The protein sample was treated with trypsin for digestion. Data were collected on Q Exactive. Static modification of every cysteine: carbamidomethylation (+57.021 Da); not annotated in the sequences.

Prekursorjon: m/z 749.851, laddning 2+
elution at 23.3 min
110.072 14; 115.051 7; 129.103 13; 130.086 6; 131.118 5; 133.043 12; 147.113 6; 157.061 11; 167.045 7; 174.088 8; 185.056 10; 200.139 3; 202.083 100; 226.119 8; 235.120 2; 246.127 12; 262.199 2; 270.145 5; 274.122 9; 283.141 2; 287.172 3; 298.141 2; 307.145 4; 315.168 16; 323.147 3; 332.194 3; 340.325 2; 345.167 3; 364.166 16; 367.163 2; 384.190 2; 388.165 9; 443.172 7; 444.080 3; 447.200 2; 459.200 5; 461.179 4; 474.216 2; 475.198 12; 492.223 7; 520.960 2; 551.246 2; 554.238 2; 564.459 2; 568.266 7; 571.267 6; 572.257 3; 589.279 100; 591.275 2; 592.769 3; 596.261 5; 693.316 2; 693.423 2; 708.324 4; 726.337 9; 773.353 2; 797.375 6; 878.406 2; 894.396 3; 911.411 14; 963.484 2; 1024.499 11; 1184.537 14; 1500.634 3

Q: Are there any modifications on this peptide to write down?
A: No modification to report.

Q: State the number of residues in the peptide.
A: 13 amino acid residues.

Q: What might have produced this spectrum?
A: SNICLNAHPQGCK 0.99

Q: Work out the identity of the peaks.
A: 147.113 = y1 +K, 307.145 = y2 +C, 364.166 = y3 +G, 492.223 = y4 +Q, 589.279 = y5 +P, 726.337 = y6 +H, 797.375 = y7 +A, 911.411 = y8 +N, 1024.499 = y9 +L, 1184.537 = y10 +C, 592.769 = y10^2, 202.083 = b2 +SN, 315.168 = b3 +I, 475.198 = b4 +C, 773.353 = b7 +LNA, 568.266 = b10^2 +HPQ, 129.103 = y1-H2O, 130.086 = y1-NH3, 474.216 = y4-H2O, 572.257 = y5-NH3, 894.396 = y8-NH3, 185.056 = b2-NH3, 298.141 = b3-NH3, 447.200 = b8-NH3^2, 174.088 = a2, 287.172 = a3, 226.119 = PQ internal, 235.120 = HP internal, 246.127 = IC-CO internal, 274.122 = IC internal, 283.141 = PQG internal, 323.147 = NAH internal, 388.165 = NIC internal, 443.172 = PQGC internal, 459.200 = CLNA internal, 110.072 = imm(H), 133.043 = imm(C(cam))

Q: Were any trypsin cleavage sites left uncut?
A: Count: 0.

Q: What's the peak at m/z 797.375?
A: The m/z 797.375 peak is y7, meaning the last 7 residues (AHPQGCK), charge 1+.

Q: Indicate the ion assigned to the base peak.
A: The peak at m/z 202.083 comes from b2, that is, the first 2 residues (SN), charge 1+.